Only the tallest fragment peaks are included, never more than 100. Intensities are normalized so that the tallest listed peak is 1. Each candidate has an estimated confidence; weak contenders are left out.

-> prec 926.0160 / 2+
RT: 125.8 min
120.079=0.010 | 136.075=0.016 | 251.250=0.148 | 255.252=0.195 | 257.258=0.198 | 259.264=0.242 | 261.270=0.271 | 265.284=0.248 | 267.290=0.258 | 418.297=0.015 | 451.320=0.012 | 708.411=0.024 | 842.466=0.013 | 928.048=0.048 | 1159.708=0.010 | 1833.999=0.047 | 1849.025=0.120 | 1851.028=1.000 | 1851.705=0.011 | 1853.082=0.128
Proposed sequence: (+304.21)-IYNFGMIQEK(+304.21)
Certainty: fairly high, 90%
Formula: C73[13C]14H137N15[15N]4O22S
Calculated mass: 1850.0257 Da
Error: -4.5 ppm
Share of listed intensity explained: 36%
Cleavages seen: 4 of 9
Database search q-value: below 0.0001
Protein match: Very long-chain specific acyl-CoA dehydrogenase, mitochondrial (Acadvl, G3GYA2)
Location: 370-379
Protein's organism: Cricetulus griseus
Neutral mass: 1850.017 Da
Fragment ions: y1+ (451.320); y3+ (708.411); b1+ (418.297); b4+ (842.466); prec+ (1851.028); Imm-F (120.079); Imm-Y (136.075)

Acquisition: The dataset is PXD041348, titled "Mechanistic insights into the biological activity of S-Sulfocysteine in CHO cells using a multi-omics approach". Material from Cricetulus griseus was analysed. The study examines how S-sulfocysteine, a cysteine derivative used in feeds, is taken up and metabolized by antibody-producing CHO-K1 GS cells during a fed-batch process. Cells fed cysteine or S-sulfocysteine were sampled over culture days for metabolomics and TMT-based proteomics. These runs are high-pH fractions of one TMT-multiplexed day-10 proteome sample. Experimental condition: run type: fraction series; strain: CHO-K1 GS; material: cells; extract: tryptic peptides, high pH reversed-phase fraction; fraction: fraction 4. Cleavage enzyme: trypsin. Run on timsTOF Pro.